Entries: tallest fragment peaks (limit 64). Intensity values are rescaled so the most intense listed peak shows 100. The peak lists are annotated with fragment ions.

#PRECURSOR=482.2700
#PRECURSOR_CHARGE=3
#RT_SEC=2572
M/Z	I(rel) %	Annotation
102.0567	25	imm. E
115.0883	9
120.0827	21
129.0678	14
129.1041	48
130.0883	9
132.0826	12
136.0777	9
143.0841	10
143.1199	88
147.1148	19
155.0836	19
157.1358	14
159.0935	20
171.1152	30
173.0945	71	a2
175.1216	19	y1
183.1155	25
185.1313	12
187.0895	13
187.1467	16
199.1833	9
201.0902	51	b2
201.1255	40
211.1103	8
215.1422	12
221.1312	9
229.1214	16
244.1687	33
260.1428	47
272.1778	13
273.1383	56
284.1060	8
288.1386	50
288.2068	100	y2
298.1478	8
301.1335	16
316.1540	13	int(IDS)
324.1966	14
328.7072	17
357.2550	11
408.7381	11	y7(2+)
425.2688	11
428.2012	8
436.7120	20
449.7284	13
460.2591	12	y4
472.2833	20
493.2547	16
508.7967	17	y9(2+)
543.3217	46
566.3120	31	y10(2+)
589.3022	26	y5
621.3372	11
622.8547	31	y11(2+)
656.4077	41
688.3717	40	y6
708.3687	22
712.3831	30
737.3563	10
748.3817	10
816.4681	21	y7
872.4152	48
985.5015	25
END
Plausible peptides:
1. AEIDSLKVEGDLR - 0.60
2. AEIDSIKVEGDLR - 0.30
Probable second peptide in the scan: AVTWIC(+57.02)GTEHIR, 3+, precursor 481.58. Ions: 171.1152: b2; 425.2688: y3; 712.3831: y6; 872.4152: y7; 985.5015: y8

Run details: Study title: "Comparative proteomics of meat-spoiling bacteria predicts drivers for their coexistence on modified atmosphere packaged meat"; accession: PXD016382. The sample: material: bacterial cells; medium: meat simulation medium; time: exponential growth phase. The digesting enzyme was trypsin. The fragmentation method was HCD, and the measurements were made on Q Exactive HF-X.